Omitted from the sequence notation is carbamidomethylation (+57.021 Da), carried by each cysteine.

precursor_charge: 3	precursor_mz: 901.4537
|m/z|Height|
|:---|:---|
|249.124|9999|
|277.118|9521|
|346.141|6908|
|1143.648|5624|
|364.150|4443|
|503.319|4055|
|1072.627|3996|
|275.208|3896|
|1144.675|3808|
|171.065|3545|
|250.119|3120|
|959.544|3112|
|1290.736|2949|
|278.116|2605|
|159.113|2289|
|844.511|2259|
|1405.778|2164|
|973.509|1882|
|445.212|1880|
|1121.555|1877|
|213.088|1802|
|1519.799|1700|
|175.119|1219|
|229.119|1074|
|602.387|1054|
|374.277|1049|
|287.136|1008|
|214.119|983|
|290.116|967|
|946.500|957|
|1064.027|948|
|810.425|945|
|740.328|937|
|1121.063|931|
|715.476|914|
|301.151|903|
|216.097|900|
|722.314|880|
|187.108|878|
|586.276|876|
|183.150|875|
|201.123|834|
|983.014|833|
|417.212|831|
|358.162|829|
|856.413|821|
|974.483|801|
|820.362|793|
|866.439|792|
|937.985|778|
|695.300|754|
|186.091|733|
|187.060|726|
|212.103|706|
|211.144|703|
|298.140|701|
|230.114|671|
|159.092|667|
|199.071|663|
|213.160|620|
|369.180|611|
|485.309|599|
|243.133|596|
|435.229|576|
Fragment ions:
int(SV-CO): 159.113
int(SV): 187.108
int(LD-CO): 201.123
int(AGT-H2O): 212.103
int(LV): 213.160
int(VN): 214.119
int(TN): 216.097
int(LD): 229.119
int(AGT): 230.114
int(EL): 243.133
a2: 249.124
int(NY-CO): 250.119
y2: 275.208
b2: 277.118
int(NY): 278.116
int(SVN): 301.151
b3-H2O: 346.141
int(LDE): 358.162
b3: 364.150
y3: 374.277
b4-H2O: 445.212
y4-H2O: 485.309
y4: 503.319
y5: 602.387
y6: 715.476
b6-H2O: 722.314
b6: 740.328
y7: 844.511
y17-NH3(2+): 937.985
y17(2+): 946.500
y8: 959.544
y18-NH3(2+): 973.509
y9: 1072.627
y11: 1290.736
Matches:
1. FESVNYAGTNTNNFALDELVEVKK (99%)
Mods: none
Molecular formula: C120H184N30O41
Precursor mass error: +5.8 ppm
Bond coverage: 13 of 23
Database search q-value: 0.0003
Precursor neutral mass: 2701.339 Da
Order taken from the database: F1-E2, V4-Y6, G8-N13, F14-A15

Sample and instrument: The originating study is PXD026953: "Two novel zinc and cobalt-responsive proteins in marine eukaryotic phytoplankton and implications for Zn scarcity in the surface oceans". Log-phase biomass pooled from duplicate cultures; SDS/HEPES lysis, DTT/iodoacetamide, magnetic bead (SP3-like) cleanup, overnight trypsin digestion; reverse-phase LC-MS/MS on a Q Exactive, technical triplicate injections, spectral counting. Experimental condition: organism: Thalassiosira pseudonana; strain: CCMP1335; material: whole cells; treatment: cobalt added (no zinc); time: log phase; medium: EDTA-buffered trace metal seawater medium. Peptides were produced with trypsin as the protease. MS used: Q Exactive.